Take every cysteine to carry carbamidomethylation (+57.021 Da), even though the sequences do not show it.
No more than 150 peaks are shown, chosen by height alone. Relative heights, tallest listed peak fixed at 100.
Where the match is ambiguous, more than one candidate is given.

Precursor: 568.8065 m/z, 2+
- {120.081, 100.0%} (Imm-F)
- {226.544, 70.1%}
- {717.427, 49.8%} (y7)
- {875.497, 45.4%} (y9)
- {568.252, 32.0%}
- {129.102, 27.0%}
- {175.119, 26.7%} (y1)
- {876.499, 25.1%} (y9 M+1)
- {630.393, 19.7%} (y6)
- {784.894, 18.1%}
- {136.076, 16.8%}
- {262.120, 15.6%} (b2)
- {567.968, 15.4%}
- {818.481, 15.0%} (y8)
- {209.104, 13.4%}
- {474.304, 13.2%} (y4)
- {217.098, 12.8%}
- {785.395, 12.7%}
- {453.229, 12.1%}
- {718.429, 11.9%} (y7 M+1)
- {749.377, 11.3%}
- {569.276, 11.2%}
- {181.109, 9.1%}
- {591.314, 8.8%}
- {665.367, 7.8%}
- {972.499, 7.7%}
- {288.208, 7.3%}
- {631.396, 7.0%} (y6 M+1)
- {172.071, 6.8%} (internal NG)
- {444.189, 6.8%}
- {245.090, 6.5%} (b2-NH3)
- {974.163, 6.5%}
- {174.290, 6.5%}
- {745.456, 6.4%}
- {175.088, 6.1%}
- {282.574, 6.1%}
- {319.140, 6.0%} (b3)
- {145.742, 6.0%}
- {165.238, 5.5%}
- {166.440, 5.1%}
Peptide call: FNGTSGVSVIR
Certainty: 0.99
Share of listed intensity explained: 50%
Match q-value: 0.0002
Precursor neutral mass: 1135.598 Da
Order not shown by the fragments: F1-N2, G6-V7, S8-I10

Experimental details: The sample derives from Fomitopsis pinicola. The peptides come from proteins digested with trypsin. Data were collected on Orbitrap Exploris 480.